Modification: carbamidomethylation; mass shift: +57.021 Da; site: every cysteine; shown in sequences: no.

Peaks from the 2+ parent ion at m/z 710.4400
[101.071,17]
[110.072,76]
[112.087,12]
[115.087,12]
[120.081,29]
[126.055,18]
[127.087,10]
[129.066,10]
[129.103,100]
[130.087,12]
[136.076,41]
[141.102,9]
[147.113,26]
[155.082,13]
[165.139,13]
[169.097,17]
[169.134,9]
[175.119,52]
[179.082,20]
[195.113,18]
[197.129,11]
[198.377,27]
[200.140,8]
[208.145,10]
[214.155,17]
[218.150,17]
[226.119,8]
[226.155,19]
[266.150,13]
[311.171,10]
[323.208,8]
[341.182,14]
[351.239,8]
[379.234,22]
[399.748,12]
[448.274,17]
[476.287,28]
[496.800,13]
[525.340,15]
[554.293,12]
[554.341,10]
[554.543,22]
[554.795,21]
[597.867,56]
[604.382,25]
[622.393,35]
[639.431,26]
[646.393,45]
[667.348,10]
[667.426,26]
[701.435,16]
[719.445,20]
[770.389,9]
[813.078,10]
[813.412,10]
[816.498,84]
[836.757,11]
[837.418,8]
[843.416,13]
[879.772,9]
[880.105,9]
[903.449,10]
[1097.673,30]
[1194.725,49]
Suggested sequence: KPPPALPPPPPLAK (confident, 99%)
Mass error: +0.3 ppm
Matched intensity: 50%
Bond coverage: 10 of 13
Source protein: Lysine-specific demethylase 6B (KDM6B, O15054)
Precursor neutral mass: 1418.865 Da
Ion assignments:
y1-H2O: 129.103
y8: 816.498
y12++: 597.867
y12: 1194.725
y13++: 646.393
y6: 622.393
y11: 1097.673
PPPAL internal: 476.287
y1: 147.113
b6: 604.382
PPAL internal: 379.234
y7: 719.445
b2: 226.155
y2: 218.150
b9++: 448.274
b7: 701.435
y5: 525.340
PPA internal: 266.150
b10++: 496.800
y1-NH3: 130.087
b8++: 399.748
b2-H2O: 208.145
b3: 323.208
y2-H2O: 200.140

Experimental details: Taxonomy: Homo sapiens. Sample conditions: strain: HEK293; material: cells; fraction: 03. Cleavage enzyme: trypsin. Peptide fragmentation: HCD.